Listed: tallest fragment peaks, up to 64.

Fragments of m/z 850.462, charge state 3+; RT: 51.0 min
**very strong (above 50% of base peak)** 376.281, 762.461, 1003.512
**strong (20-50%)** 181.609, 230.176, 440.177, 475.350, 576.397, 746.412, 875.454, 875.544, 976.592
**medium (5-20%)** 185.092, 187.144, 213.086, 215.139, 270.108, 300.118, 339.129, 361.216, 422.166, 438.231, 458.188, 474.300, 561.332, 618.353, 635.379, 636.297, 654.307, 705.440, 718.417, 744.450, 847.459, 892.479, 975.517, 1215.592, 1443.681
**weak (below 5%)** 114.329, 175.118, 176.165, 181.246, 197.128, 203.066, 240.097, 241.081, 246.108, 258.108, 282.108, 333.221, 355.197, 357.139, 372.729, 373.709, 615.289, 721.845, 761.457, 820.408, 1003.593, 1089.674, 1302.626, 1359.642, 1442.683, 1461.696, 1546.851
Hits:
- [TMT6plex]-MISGQEQPDSGTITLGETVK[TMT6plex]	almost certain
Monoisotopic mass: 2548.3460 Da
Backbone bonds with an ion: 18 of 19
Taxon: Escherichia coli
Observed mass: 2548.364 Da
Stretches of unproven order: P8-D9
Assignments: b7 1003.512 | y5 762.461 | y1 376.281 | b6 875.454 | y2 475.350 | y7 976.592 | b5 746.412 | y3 576.397 | y6 875.544 | b2 474.300 | PD internal 213.086 | a7 975.517 | y4 705.440 | b1 361.216 | b3 561.332 | PDS internal 300.118 | b4 618.353 | TI-CO internal 187.144 | TI internal 215.139 | b9 1215.592 | PDSGT internal 458.188 | b12-NH3 1443.681 | a5 718.417 | y5-H2O 744.450 | a6 847.459 | PD-CO internal 185.092 | b12-H2O 1442.683 | PDS-H2O internal 282.108 | y8 1089.674 | QE-H2O internal 240.097 | b10 1302.626 | TI-H2O internal 197.128 | b11 1359.642 | QE internal 258.108 | DS internal 203.066 | SGT internal 246.108 | y13 1546.851 | y5-H2O²⁺ 372.729 | a1 333.221

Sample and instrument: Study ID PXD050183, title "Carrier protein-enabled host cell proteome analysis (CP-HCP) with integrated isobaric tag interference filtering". The specimen is from Escherichia coli. The study tests how a high-abundance recombinant protein (BSA) interferes with quantification of E. coli host cell proteins in TMT-multiplexed carrier-proteome experiments. It compares MS2 and MS3 (SPS with real-time search) acquisition methods and introduces an interference detection channel to flag co-isolation and co-fragmentation. Conditions of this sample: strain: DH5-alpha; material: cell lysate digest; medium: LB broth. Digestion protease: trypsin. Peptides were fragmented with HCD and the spectra were recorded on Orbitrap Fusion.